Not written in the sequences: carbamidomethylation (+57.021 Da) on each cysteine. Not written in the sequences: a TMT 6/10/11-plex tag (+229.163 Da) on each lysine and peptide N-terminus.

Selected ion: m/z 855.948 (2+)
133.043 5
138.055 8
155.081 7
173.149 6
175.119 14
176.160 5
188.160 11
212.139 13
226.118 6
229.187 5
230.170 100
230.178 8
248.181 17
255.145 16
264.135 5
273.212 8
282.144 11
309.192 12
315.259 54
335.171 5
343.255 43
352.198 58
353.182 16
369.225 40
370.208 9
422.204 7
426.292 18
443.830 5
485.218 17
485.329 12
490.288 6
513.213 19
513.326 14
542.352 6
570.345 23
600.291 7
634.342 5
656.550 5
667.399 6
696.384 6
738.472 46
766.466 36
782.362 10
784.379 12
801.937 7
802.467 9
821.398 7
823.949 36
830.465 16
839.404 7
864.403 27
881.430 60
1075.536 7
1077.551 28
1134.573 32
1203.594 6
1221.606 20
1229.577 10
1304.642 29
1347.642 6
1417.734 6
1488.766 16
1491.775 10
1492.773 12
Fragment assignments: 133.04: immonium C(cam); 155.08: internal GP; 175.12: y1; 230.17: whole tag; 255.15: y2-17; 264.14: internal PPS-18; 282.14: internal PPS; 315.26: a1; 343.26: b1; 352.20: y3-17; 353.18: internal PPSA; 369.23: y3; 426.29: b2-64; 490.29: b2; 513.21: internal PPSAC; 513.33: b3-64; 570.35: b4-64; 600.29: y5; 634.34: b4; 667.40: b5-64; 766.47: b6-64; 784.38: y7; 802.47: a6; 823.95: precursor-64^2; 830.47: b6; 864.40: y8-17; 881.43: y8; 1077.55: y10; 1134.57: y11; 1203.59: y12-18; 1221.61: y12; 1304.64: y13-64
Call: LM[Oxidation]SGPVPPSACPPR (prob. 0.99)
Modified residues: oxidation on M2; Elemental formula: C71[13C]4H124N19[15N]O21S2; Share of listed intensity explained: 71%; Backbone bonds with an ion: 9 of 13; Protein: ELAV-like protein 4 (Elavl4, O09032); Species: Rattus norvegicus; Measured neutral mass: 1709.881 Da; Order not fixed by the main ion series: P5-V6, P8-S9, A10-C11

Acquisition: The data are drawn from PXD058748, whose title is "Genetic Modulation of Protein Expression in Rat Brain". Sample source (organism): Rattus norvegicus. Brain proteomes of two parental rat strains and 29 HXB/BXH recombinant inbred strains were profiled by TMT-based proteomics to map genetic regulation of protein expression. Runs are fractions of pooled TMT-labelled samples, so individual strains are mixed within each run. Sample details: material: whole brain. The peptides come from proteins digested with trypsin. Fragmentation by HCD; spectra measured on Orbitrap Fusion.